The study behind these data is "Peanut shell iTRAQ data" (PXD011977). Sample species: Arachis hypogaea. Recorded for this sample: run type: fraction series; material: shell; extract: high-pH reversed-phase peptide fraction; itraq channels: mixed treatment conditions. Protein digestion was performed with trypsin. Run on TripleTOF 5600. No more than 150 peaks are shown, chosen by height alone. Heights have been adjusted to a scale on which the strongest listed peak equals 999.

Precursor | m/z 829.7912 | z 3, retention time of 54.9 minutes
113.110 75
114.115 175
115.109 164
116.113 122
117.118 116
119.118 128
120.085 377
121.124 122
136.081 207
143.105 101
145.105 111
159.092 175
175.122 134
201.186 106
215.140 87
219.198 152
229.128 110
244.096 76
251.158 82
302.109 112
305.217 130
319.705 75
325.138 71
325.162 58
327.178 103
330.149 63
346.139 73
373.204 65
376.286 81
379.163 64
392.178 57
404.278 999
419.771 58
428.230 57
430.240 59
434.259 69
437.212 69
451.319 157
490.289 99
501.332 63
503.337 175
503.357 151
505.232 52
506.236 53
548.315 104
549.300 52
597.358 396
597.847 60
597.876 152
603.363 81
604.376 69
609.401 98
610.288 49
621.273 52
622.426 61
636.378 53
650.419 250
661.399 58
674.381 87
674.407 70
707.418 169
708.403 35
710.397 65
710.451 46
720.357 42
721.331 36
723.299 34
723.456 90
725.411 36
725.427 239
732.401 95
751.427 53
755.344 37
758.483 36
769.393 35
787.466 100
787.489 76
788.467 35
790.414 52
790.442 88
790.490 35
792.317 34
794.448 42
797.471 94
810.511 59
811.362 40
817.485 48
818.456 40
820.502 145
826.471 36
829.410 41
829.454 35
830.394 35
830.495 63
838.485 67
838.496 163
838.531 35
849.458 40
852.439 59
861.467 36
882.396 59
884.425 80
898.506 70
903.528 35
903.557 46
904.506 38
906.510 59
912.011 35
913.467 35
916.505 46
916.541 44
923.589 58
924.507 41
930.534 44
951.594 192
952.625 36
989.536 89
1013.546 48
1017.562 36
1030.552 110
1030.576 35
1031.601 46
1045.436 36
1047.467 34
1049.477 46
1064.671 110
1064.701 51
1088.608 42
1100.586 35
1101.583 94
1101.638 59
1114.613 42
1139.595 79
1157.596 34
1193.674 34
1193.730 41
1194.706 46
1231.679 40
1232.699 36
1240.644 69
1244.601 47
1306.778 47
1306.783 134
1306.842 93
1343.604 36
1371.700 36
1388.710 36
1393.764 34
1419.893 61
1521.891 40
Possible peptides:
1. [iTRAQ8plex]-VPHSLLLEILTDEGAGTM[Oxidation]ITG (99%)
Modified residues: an iTRAQ 8-plex tag on the N-terminus and oxidation on M18
Precursor error: +11.0 ppm
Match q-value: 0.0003
Neutral mass: 2486.352 Da
Peaks accounted for:
113.11: reporter ion
114.12: reporter ion
115.11: reporter ion
116.11: reporter ion
117.12: reporter ion
119.12: reporter ion
319.71: b3 2+
376.29: a1
404.28: b1
437.21: y4
501.33: b2
548.32: int. PHSLL
597.36: b8 2+
661.40: int. PHSLLL
707.42: b4-H2O
710.45: b10 2+
725.43: b4
810.51: a5
820.50: b5-H2O
838.50: b5
951.59: b6
1064.67: b7
1193.73: b8
1306.78: b9
1419.89: b10